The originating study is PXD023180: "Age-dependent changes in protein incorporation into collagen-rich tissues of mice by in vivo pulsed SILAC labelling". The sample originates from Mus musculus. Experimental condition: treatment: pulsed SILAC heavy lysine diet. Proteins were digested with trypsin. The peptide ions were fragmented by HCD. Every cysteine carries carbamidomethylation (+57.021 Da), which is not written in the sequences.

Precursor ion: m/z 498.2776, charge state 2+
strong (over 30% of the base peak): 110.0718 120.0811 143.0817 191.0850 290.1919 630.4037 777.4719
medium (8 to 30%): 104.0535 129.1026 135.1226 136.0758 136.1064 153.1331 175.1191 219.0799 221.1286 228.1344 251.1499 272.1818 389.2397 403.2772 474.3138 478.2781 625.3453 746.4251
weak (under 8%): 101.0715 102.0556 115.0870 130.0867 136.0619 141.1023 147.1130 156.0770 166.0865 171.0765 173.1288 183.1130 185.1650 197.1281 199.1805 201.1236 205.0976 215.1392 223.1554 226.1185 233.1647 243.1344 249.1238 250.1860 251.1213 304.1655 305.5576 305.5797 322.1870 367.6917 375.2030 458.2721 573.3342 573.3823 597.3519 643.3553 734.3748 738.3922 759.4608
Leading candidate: SMFGVAIHK(+6.02) - 0.99
Modified residues: a heavy SILAC label on K9
Molecular formula: C39[13C]6H72N12O11S
Share of listed intensity explained: 59%
Bond coverage: 7 of 8
Organism: Mus musculus
Residues the ladder does not order: S1-M2
Ions assigned:
120.0811 Imm-F
191.0850 a2
290.1919 y2
110.0718 Imm-H
777.4719 y7
630.4037 y6
219.0799 b2
135.1226 y1-H2O
272.1818 y2-H2O
474.3138 y4
153.1331 y1
389.2397 y7++
136.1064 y1-NH3
104.0535 Imm-M
228.1344 int(GVA)
251.1499 int(IH)
403.2772 y3
205.0976 int(FG)
573.3823 y5
375.2030 int(FGVA)
322.1870 int(AIH)
223.1554 int(IH-CO)
304.1655 int(FGV)